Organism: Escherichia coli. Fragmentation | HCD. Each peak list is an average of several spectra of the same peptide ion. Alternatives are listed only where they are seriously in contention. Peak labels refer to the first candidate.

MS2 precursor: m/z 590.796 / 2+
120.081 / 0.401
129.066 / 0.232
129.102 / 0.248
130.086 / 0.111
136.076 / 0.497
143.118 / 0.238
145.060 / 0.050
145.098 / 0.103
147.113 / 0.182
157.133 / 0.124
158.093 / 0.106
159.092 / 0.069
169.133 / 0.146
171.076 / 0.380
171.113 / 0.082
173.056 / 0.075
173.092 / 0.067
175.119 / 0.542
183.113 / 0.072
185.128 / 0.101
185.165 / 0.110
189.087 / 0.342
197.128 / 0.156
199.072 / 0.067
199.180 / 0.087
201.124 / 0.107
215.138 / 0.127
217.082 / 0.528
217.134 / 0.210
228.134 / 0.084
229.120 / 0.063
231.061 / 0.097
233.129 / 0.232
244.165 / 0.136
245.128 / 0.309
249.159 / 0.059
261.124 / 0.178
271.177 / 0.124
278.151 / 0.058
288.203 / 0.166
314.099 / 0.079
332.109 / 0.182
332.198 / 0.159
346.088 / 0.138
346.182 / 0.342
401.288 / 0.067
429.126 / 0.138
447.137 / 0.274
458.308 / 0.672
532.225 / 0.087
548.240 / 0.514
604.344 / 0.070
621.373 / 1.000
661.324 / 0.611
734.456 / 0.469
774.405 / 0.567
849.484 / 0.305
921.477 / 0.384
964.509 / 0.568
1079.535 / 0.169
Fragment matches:
  175.119 y1
  288.203 y2
  401.288 y3
  458.308 y4
  621.373 y5
  734.456 y6
  849.484 y7
  964.509 y8
  1079.535 y9
  217.082 b2
  332.109 b3
  447.137 b4
  158.093 y1-NH3
  271.177 y2-NH3
  604.344 y5-NH3
  199.072 b2-H2O
  314.099 b3-H2O
  429.126 b4-H2O
  189.087 a2
  143.118 internal GI-CO
  171.113 internal GI
  201.124 internal DL-CO
  229.120 internal DL
  231.061 internal DD
  346.088 internal DDD
  136.076 imm Y
Peptide call: TDDDLYGIIR
Assignment confidence: 99%
Not ruled out: none in contention
Molecular formula: C51H81N13O19; Calculated monoisotopic mass: 1179.5772 Da; Bond coverage: 9 of 9; Source protein: Isoleucine--tRNA ligase (ileS, P00956); Protein positions: 33-42; Species: Escherichia coli; Residues the ladder does not order: none